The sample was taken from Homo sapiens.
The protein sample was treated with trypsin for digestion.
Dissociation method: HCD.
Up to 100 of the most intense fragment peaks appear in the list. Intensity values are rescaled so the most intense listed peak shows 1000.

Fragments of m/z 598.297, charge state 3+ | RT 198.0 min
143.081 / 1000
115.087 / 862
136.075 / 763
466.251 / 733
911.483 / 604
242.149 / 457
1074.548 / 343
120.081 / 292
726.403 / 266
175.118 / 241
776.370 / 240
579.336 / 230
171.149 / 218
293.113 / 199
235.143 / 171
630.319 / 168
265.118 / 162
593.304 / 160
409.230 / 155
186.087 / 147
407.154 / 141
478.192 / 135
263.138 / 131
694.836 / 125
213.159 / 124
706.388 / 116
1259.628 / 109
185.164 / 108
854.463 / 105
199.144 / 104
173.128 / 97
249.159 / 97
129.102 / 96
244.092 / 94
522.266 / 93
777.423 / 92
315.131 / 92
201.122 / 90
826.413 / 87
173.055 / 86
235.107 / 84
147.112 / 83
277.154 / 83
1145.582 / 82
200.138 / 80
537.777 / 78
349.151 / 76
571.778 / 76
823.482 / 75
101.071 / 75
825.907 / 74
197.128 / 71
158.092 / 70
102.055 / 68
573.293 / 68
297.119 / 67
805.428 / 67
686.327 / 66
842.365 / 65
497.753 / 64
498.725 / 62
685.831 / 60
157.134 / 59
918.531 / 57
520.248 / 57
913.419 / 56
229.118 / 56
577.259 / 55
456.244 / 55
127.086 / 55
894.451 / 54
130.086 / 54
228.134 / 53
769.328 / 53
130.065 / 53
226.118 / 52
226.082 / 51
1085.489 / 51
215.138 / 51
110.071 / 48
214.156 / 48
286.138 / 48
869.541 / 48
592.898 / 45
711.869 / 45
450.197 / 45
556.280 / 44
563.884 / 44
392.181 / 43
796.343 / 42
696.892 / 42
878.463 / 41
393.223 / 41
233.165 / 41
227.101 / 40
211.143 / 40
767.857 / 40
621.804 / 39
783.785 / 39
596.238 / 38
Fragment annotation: b1 143.081, a1 115.087, imm(Y) 136.075, y4 466.251, y8 911.483, b2 242.149, y9 1074.548, imm(F) 120.081, y6 726.403, y1 175.118, y13^2 776.370, y5 579.336, int YE 293.113, int VY-28 235.143, y11^2 630.319, int YE-28 265.118, y3 409.230, int NA 186.087, int YEN 407.154, int YENA 478.192, int VY 263.138, y12^2 694.836, y11 1259.628, y7 854.463, int EN 244.092, int ENA 315.131, y14^2+i 826.413, int AY 235.107, y10 1145.582, y9^2 537.777, int NAY 349.151, imm(Q) 101.071, y14^2 825.907, y1-17 158.092, imm(E) 102.055, y10^2 573.293, int ENA-18 297.119, y12-17^2 686.327, y12-18^2 685.831, y8^2 456.244, y8-17 894.451, int EN-18 226.082, imm(H) 110.071, a2 214.156, int VYE 392.181, y13-17^2 767.857, y11-17^2 621.804
Proposed peptides: {"(+43.01)-VVYENAYGQFIGPHR": "99%"}
Modified residues: carbamylation on the N-terminus | Molecular formula: C82H117N23O23 | Calculated mass: 1791.8693 Da | Share of listed intensity explained: 72% | Bond coverage: 13 of 14 | Protein: Thioredoxin reductase 1, cytoplasmic (TXNRD1, Q16881) | Position in protein: 275-289 | Taxon: Homo sapiens | Order not shown by the fragments: P13-H14